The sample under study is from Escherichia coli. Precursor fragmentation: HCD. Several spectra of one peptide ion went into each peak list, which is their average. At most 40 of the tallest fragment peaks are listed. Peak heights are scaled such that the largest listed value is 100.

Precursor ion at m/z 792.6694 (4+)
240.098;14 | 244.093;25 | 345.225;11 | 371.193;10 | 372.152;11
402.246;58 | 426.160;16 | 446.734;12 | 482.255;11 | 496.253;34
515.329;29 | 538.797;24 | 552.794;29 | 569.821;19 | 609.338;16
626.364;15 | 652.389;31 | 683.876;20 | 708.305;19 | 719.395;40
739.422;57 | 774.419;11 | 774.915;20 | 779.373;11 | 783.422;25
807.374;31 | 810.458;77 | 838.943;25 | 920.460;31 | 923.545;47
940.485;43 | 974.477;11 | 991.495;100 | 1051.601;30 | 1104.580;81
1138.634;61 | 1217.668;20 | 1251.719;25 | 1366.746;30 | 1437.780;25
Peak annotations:
- 345.23: y3 +GLR
- 402.25: y4 +G
- 515.33: y5 +I
- 652.39: y6 +H
- 739.42: y7 +S
- 810.46: y8 +A
- 923.55: y9 +L
- 1051.60: y10 +Q
- 1138.63: y11 +S
- 569.82: y11^2+
- 1251.72: y12 +L
- 626.36: y12^2+
- 1366.75: y13 +D
- 683.88: y13^2+
- 1437.78: y14 +A
- 719.40: y14^2+
- 783.42: y15^2+ +Q
- 940.49: y18^2+ +ADQ
- 708.31: b7
- 807.37: b8 +V
- 920.46: b9 +L
- 991.50: b10 +A
- 496.25: b10^2+
- 1104.58: b11 +I
- 552.79: b11^2+
- 1217.67: b12 +L
- 609.34: b12^2+
- 774.42: y15-18^2+
- 774.92: y15-17^2+
- 838.94: y16-17^2+
- 426.16: b5-17
- 974.48: b10-17
- 779.37: a8
- 244.09: int. DQ
- 371.19: int. LAAD
- 372.15: int. DQQ
Best hit: GN[+0.9840]GVNQHVLAILAADQQADLSQLASHIGGLR
Estimated confidence: 0.85
Competing matches: GNGVN[+0.9840]QHVLAILAADQQADLSQLASHIGGLR (confidence 0.10)
Backbone bonds with an ion: 20 of 30; Protein match: Multifunctional Ser/Thr-tRNA deacylase ProXp-y (proXp-y, P64483); Position in protein: 60-90; Taxon: Escherichia coli; Residues the ladder does not order: G1-H7, A14-Q16, G29-R31